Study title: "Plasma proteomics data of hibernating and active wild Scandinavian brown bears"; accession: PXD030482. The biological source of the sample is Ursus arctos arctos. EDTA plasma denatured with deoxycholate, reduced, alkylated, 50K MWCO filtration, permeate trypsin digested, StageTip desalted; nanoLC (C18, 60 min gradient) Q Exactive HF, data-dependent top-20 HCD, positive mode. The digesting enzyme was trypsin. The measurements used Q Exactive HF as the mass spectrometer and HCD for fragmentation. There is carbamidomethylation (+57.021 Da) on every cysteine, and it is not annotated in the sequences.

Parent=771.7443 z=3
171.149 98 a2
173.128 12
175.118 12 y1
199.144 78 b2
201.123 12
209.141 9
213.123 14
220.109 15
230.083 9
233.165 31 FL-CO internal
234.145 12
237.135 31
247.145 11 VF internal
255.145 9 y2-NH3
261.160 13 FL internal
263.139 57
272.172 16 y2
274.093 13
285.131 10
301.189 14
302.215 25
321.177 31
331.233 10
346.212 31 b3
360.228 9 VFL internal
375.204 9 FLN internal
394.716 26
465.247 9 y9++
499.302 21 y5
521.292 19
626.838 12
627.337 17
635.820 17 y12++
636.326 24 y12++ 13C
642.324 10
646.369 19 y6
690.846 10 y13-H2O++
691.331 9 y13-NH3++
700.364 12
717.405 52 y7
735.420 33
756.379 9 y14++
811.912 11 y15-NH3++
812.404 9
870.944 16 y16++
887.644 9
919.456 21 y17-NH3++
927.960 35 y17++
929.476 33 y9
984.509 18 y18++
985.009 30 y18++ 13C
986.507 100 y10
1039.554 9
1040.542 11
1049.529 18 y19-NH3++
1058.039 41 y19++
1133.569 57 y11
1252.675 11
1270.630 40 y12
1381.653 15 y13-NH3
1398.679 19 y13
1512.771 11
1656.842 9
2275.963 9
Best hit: VVFLNTQLQHFGPDAFGGLPR, 0.99
Modified residues: none
Calculated mass: 2312.2066 Da
Cleavages seen: 15 of 20
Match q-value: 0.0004